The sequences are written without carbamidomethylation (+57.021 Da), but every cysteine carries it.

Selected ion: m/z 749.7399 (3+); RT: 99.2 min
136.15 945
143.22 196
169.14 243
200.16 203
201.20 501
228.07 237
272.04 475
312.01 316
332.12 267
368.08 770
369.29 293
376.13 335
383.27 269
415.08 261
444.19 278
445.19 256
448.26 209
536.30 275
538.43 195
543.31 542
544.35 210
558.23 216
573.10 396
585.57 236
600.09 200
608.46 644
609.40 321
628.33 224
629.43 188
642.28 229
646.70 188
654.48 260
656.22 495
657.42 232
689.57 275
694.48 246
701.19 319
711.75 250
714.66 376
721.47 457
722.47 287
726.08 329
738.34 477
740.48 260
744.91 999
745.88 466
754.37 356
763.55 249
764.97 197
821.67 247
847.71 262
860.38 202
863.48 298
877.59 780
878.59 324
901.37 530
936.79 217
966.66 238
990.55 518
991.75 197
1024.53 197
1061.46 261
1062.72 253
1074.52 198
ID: AAAEAEIPAAQYALGVLYLQGK, strong, 90%
Chemical formula: C103H163N25O31
Monoisotopic mass: 2246.1947 Da
Cleavages seen: 8 of 21
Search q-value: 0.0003
Precursor neutral mass: 2246.198 Da
Peak annotations: 136.15: Imm-Y, 877.59: y8, 608.46: y5, 543.31: b6, 990.55: y9, 721.47: y6, 714.66: b15^2+, 878.59: y8 13C, 609.40: y5 13C, 332.12: y3, 628.33: a7, 544.35: b6 13C, 143.22: b2

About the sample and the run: Sample from Methylorubrum extorquens PA1. The enzyme used for digestion was trypsin. Spectra were acquired by HCD fragmentation; the instrument was Orbitrap Fusion. Expect fragment mass errors of up to 0.5 m/z.